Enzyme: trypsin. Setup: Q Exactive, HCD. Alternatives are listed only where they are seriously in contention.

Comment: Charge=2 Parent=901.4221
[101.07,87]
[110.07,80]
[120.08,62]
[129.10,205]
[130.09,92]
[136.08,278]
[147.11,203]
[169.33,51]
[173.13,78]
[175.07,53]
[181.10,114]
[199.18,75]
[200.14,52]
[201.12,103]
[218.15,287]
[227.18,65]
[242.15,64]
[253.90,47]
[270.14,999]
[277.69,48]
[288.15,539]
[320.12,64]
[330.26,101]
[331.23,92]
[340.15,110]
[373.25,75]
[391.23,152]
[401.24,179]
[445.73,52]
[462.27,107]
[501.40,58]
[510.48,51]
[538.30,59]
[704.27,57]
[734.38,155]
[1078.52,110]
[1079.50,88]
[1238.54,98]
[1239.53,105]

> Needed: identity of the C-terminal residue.
That is lysine (K).

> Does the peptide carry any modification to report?
Yes, it carries carbamidomethylation on C6.

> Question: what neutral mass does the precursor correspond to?
Neutral mass: 1800.830 Da; formula: (m/z − 1.00728) × 2.

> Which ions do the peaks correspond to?
b3-H2O (270.14) | b3 (288.15) | y2 (218.15) | immonium Y (136.08) | y1-H2O (129.10) | y1 (147.11) | b4 (401.24) | y7 (734.38) | y10 (1078.52) | y4 (462.27) | y2-NH3 (201.12) | y11 (1238.54) | y3 (331.23) | y1-NH3 (130.09) | immonium Q (101.07) | a4 (373.25) | int II-CO (199.18) | int II (227.18) | b2 (175.07) | y2-H2O (200.14)

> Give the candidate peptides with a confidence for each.
SSIIYC[Carbamidomethyl]SEQGSQMLAK
ID confidence: very high

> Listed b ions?
b2, b3 and b4.